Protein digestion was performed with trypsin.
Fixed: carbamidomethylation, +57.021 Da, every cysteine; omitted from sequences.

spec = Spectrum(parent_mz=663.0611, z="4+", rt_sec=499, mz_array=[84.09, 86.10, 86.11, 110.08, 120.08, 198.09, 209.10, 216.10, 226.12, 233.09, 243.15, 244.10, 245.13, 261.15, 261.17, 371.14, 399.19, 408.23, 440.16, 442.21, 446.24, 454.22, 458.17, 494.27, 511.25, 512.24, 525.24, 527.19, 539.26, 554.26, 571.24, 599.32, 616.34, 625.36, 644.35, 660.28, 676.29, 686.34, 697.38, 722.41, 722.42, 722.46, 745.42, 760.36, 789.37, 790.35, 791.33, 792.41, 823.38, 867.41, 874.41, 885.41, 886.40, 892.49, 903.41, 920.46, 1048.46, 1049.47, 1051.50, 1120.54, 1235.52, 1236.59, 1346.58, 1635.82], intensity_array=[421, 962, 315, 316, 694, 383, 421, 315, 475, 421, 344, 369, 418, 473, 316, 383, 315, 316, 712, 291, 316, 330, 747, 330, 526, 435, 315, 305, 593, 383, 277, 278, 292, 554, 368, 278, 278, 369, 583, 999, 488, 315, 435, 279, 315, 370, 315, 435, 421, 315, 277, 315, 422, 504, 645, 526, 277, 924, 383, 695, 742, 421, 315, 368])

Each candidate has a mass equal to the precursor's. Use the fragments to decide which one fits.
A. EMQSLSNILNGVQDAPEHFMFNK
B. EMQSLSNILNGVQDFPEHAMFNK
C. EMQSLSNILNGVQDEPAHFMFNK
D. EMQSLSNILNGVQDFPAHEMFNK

Candidate A. Matched b and y ion counts: 12 for A, 8 for B, 10 for C and 8 for D.

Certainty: 99%
Marked peaks: 120.08 (F immonium), 233.09 (a2+), 261.15 (y2+), 371.14 (b3-H2O+), 399.19 (int NGVQ), 408.23 (y3+), 458.17 (b4-H2O+), 525.24 (y8++), 539.26 (y4+), 571.24 (b5-H2O+), 676.29 (b6+), 686.34 (y5+), 760.36 (y13++), 790.35 (b7+), 823.38 (y6+), 885.41 (b8-H2O+), 886.40 (b8-NH3+), 903.41 (b8+), 1049.47 (y8+), 1120.54 (y9+), 1235.52 (y10+), 1346.58 (y11-NH3+)